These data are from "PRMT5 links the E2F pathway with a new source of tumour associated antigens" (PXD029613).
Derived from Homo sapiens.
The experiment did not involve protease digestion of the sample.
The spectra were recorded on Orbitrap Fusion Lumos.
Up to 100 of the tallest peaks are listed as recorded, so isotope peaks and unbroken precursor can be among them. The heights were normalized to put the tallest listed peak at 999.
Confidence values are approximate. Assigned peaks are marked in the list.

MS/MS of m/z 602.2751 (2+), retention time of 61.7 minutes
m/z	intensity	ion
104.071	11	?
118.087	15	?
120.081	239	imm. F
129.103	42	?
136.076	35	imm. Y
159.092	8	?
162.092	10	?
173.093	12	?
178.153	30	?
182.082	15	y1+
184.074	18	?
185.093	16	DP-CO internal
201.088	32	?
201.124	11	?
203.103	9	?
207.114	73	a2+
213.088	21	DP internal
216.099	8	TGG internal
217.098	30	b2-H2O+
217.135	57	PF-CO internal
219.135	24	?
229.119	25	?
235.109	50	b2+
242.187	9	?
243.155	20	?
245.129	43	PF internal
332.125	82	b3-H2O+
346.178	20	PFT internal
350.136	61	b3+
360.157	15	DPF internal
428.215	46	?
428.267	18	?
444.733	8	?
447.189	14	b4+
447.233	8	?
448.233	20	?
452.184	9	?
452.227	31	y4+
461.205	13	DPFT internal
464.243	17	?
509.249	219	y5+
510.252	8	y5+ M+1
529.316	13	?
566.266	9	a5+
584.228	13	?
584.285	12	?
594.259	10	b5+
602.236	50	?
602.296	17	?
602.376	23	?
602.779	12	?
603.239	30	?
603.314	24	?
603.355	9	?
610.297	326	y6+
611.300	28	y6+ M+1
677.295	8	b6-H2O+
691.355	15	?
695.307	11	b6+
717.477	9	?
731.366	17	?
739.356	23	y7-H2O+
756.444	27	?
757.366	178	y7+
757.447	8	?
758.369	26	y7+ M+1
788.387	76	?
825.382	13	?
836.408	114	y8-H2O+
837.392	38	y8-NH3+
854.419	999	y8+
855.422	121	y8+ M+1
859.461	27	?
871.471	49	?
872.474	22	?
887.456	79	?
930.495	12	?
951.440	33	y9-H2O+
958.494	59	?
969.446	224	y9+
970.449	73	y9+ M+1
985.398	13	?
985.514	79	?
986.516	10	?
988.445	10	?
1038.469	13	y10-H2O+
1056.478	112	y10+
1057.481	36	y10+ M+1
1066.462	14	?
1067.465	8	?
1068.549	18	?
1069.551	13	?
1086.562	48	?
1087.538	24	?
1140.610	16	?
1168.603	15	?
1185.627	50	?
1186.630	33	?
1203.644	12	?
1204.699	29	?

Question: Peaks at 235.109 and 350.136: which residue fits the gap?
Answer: The peaks are 115.027 apart, matching aspartate (D) with residue mass 115.027.

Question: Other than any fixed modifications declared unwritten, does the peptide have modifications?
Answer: Modifications to report: none.

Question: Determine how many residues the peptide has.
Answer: The peptide is 11 residues long.

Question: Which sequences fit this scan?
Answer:
1. FSDPFTGGGRY, 99%

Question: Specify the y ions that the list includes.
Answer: y1, y4, y5, y6, y7, y8, y9 and y10.

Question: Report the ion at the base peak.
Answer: It is y8+ at m/z 854.419: the last 8 residues (PFTGGGRY), charge 1+.

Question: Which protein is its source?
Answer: Phospholipase A-2-activating protein (PLAA, Q9Y263), residues 467 to 477.